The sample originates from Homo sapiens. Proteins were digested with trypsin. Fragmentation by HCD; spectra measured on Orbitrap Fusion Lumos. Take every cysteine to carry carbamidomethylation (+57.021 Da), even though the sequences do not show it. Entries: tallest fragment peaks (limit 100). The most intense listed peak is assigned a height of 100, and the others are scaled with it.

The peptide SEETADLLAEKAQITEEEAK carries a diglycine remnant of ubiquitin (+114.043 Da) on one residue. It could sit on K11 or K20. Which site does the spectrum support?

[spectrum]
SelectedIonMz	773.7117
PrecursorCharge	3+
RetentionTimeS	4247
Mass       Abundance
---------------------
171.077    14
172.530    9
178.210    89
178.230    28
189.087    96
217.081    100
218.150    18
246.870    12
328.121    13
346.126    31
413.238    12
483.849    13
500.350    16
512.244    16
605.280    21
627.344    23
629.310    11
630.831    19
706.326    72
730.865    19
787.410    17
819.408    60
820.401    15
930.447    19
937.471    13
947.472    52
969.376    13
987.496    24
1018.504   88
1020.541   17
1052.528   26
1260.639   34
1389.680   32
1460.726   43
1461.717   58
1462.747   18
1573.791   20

The fragment evidence, y6 at 706.326, y7 at 819.408 and y9 at 1018.504, agrees with K11 but not with K20. Assigned site K11: SEETADLLAEK(gg)AQITEEEAK.

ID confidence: 0.99
Marked peaks: a2 (189.087), b2 (217.081), y2 (218.150), b3 (346.126), internal-ADLL (413.238), y5 (605.280), y10(2+) (630.831), y6 (706.326), y12(2+) (730.865), y13(2+) (787.410), y7 (819.408), b9 (930.447), y8 (947.472), y17(2+) (987.496), y9 (1018.504), y10 (1260.639), y11 (1389.680), y12 (1460.726), y13 (1573.791)